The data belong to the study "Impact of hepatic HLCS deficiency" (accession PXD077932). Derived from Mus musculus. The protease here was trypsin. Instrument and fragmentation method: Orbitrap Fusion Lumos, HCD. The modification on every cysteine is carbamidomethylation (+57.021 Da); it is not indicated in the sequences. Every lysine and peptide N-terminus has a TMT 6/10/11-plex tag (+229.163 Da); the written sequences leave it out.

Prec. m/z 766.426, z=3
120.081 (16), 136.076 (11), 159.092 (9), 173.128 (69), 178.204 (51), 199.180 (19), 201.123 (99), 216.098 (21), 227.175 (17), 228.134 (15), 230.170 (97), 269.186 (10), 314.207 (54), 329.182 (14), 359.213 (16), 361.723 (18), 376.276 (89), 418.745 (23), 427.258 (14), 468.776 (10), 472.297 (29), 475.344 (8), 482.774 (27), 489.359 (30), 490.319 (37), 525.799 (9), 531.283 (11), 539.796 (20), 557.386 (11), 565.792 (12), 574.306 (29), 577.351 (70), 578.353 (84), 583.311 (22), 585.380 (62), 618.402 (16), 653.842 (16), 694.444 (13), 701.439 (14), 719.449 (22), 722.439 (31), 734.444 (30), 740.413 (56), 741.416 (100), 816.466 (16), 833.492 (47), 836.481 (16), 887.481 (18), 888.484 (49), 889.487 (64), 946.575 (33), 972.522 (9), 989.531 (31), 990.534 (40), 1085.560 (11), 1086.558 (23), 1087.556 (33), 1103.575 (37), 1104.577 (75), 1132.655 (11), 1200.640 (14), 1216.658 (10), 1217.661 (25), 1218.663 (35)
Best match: ELLHNQNSWLNTELK
Est. probability: 99%
Intensity explained: 36%; Cleavages seen: 14 of 14; Protein: Nucleoprotein TPR (Tpr, F6ZDS4); Position in protein: 262-276; Taxon: Mus musculus; Observed mass: 2296.256 Da; Order not shown by the fragments: none
Matched peaks: 159.092 W immonium, 230.170 whole tag, 329.182 int LNT, 359.213 b1, 361.723 b4++, 376.276 y1, 418.745 b5++, 472.297 b2, 482.774 b6++, 489.359 y2, 531.283 b7-NH3++, 539.796 b7++, 557.386 a3, 574.306 b8-H2O++, 583.311 b8++, 585.380 b3, 618.402 y3, 694.444 a4, 701.439 y4-H2O, 719.449 y4, 722.439 b4, 816.466 y5-NH3, 833.492 y5, 836.481 b5, 946.575 y6, 1132.655 y7